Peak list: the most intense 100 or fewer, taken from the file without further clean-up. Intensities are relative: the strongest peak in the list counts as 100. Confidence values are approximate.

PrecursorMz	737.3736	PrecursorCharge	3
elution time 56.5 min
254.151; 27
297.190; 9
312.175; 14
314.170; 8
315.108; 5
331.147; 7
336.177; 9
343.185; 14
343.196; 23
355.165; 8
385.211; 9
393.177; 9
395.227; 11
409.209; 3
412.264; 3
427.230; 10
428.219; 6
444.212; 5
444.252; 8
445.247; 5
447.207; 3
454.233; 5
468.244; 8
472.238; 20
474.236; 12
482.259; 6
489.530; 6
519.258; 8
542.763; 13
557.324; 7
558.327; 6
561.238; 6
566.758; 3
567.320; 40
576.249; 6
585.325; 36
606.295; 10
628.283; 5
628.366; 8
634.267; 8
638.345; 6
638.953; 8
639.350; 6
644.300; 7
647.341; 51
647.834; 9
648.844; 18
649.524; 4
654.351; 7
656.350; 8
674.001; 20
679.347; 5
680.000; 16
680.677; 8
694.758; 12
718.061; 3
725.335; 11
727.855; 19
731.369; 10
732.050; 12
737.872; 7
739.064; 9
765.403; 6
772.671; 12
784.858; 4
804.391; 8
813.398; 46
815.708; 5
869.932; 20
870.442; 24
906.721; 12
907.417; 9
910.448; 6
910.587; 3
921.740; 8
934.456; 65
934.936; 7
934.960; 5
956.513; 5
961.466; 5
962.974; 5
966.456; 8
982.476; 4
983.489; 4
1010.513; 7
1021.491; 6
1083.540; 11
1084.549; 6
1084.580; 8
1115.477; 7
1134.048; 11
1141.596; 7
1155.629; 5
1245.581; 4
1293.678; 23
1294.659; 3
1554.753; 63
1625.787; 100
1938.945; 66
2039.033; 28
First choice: ATVAQ(deam)IATC(cam)PITGEAHLYHR
Reliability: good
Chemical formula: C96H152N28O30S | Monoisotopic mass: 2209.0950 Da | Residues whose order the peaks leave open: A1-V3, T8-C9, P10-I11, G13-Y18, H19-R20
Ions assigned: 254.15 [b3-H2O], 312.18 [y2], 314.17 [AQ(deam)I internal], 343.20 [b4], 454.23 [b5-H2O], 472.24 [b5], 557.32 [a6], 567.32 [b6-H2O], 585.33 [b6], 628.37 [a7], 638.35 [b7-H2O], 647.34 [y11^2+], 656.35 [b7], 731.37 [p-H2O^3+], 804.39 [y14-H2O^2+], 813.40 [y14^2+], 869.93 [y15^2+], 870.44 [y15^2+ isotope], 934.46 [y16^2+], 934.96 [y16^2+ isotope], 961.47 [y17-NH3^2+], 982.48 [y8], 1010.51 [y18-H2O^2+], 1083.54 [y9], 1084.55 [y9 isotope], 1293.68 [y11], 1554.75 [y13], 1625.79 [y14], 1938.95 [y17]

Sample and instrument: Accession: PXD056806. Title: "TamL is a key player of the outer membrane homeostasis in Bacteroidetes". Sample source (organism): Flavobacterium johnsoniae. Recorded for this sample: medium: CYE medium. The protease here was trypsin. Recorded on timsTOF Pro.